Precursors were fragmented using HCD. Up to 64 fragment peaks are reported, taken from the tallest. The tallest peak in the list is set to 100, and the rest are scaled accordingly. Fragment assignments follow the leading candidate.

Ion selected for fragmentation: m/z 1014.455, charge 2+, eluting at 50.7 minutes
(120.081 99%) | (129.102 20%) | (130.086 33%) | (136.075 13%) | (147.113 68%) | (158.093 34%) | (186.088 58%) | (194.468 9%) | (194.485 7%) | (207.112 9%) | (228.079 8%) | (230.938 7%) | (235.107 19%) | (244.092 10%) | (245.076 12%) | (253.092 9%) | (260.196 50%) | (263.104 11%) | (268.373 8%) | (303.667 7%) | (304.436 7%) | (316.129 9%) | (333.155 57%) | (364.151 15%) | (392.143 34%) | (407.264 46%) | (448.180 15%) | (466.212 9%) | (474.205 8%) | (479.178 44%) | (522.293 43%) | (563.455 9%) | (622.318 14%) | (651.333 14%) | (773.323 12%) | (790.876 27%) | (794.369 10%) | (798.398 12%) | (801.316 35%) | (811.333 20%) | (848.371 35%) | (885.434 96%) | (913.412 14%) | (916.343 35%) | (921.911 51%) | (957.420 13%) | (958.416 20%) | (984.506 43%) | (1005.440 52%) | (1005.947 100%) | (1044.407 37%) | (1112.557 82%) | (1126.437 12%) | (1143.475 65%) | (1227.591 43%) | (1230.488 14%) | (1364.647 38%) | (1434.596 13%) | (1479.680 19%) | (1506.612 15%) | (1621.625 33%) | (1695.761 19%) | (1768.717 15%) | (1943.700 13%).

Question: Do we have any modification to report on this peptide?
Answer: Yes. Present: deamidation on N8.

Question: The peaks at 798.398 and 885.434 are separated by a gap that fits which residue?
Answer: The spacing of 87.036 matches serine (S), whose residue mass is 87.032.

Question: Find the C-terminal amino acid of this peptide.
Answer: Lysine, K.

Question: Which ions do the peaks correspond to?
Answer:
m/z 147.11: y1 +K
m/z 260.20: y2 +I
m/z 407.26: y3 +F
m/z 522.29: y4 +D
m/z 651.33: y5 +E
m/z 798.40: y6 +F
m/z 885.43: y7 +S
m/z 984.51: y8 +V
m/z 1112.56: y10 +GA
m/z 1227.59: y11 +N(deam)
m/z 1364.65: y12 +H
m/z 1479.68: y13 +D
m/z 790.88: y14^2 +T
m/z 1695.76: y15 +D
m/z 848.37: y15^2
m/z 921.91: y16^2 +F
m/z 957.42: y17^2 +A
m/z 186.09: b2 +NA
m/z 333.16: b3 +F
m/z 448.18: b4 +D
m/z 801.32: b7 +TDH
m/z 916.34: b8 +N(deam)
m/z 1044.41: b10 +GA
m/z 1143.48: b11 +V
m/z 1230.49: b12 +S
m/z 1506.61: b14 +FE
m/z 1621.63: b15 +D
m/z 811.33: b15^2
m/z 1768.72: b16 +F
m/z 129.10: y1-H2O
m/z 130.09: y1-NH3
m/z 913.41: y16-NH3^2
m/z 316.13: b3-NH3
m/z 1126.44: b11-NH3
m/z 158.09: a2
m/z 773.32: a7
m/z 1005.44: p-H2O^2
m/z 1005.95: p-NH3^2
m/z 207.11: int SF-CO
m/z 235.11: int SF
m/z 244.09: int N(deam)GA
m/z 245.08: int ED
m/z 253.09: int DH
m/z 263.10: int FD
m/z 364.15: int FDT
m/z 392.14: int FED
m/z 479.18: int FDTD
m/z 120.08: imm F

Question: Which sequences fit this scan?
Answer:
1. NAFDTDHN(deam)GAVSFEDFIK - very strong

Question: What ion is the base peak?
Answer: That peak, m/z 1005.947, is p-NH3^2: the whole peptide after loss of ammonia.

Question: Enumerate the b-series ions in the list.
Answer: b2, b3, b4, b7, b8, b10, b11, b12, b14, b15 and b16.